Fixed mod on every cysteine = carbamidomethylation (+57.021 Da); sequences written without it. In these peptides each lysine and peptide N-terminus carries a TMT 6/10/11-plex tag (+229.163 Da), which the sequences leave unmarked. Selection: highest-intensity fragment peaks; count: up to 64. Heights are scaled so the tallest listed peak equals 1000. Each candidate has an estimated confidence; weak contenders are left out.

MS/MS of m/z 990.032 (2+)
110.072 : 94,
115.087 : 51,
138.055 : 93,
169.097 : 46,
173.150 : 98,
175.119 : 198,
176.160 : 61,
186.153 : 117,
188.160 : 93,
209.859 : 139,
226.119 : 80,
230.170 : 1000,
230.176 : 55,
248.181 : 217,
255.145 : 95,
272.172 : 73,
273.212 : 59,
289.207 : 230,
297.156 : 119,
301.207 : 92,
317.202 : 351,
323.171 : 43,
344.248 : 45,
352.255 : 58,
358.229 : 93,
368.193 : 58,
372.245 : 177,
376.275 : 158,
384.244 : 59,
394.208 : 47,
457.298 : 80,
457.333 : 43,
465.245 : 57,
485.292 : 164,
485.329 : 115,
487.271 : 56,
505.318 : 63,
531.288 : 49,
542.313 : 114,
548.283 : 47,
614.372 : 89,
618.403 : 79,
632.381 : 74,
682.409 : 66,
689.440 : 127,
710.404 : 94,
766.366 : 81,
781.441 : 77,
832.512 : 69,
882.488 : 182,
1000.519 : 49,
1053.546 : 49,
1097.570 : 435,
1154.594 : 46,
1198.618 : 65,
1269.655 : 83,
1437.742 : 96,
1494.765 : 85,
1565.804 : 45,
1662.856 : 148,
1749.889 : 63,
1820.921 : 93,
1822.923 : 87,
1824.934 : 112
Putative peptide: SPAGPAATPAQAQAASTPR
Confidence: 99%
Mods: only the fixed ones
Elemental formula: C81[13C]4H140N25[15N]O28
Calculated mass: 1978.0435 Da
Intensity explained: 57%
Bond coverage: 12 of 18
Source protein: Treacle protein (TCOF1, Q13428)
Protein's organism: Homo sapiens
Neutral mass: 1978.049 Da
Labelled peaks: 175.12 = y1, 272.17 = y2, 531.29 = y5, 465.25 = y9^2+, 1000.52 = y10, 1097.57 = y11, 1198.62 = y12, 1269.66 = y13, 1437.74 = y15, 1494.77 = y16, 1565.80 = y17, 1662.86 = y18, 317.20 = b1, 485.29 = b3, 542.31 = b4, 710.40 = b6, 781.44 = b7, 882.49 = b8, 255.15 = y2-NH3, 289.21 = a1, 457.30 = a3, 682.41 = a6, 226.12 = internal PAG, 297.16 = internal PAQ, 323.17 = internal PAGP, 368.19 = internal PAQA, 394.21 = internal PAGPA, 230.17 = tag ion

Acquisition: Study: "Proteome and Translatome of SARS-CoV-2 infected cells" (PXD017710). The material is from Homo sapiens. Experimental condition: run type: fraction series; material: cells; fraction: 4. Cleavage enzyme: trypsin. Acquired on Q Exactive HF with HCD.